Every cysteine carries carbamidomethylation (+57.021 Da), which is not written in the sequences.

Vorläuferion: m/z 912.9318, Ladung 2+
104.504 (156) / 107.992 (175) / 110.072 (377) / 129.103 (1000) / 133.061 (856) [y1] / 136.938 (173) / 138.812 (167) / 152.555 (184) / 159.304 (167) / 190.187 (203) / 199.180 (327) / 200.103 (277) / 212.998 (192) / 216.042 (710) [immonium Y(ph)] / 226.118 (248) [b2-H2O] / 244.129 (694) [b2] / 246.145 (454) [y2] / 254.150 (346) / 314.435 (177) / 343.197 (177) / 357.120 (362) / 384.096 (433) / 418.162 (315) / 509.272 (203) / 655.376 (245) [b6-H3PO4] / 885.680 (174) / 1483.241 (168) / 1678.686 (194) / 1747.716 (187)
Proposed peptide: KDS[Phospho]LTKAQLY[Phospho]GTLLN
Match confidence: 35%
Lower-ranked matches: KDSLT[Phospho]KAQLY[Phospho]GTLLN, 30%; KDSLTKAQLY[Phospho]GT[Phospho]LLN, 15%

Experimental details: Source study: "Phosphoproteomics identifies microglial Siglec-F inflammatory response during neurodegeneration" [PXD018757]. The sample was obtained from Mus musculus. Recorded for this sample: method: TMT labelled, phosphopeptide enrichment, LC-MS/MS; extract: phosphotyrosine enrichment. Digested with trypsin. The technique used to fragment the peptides was HCD.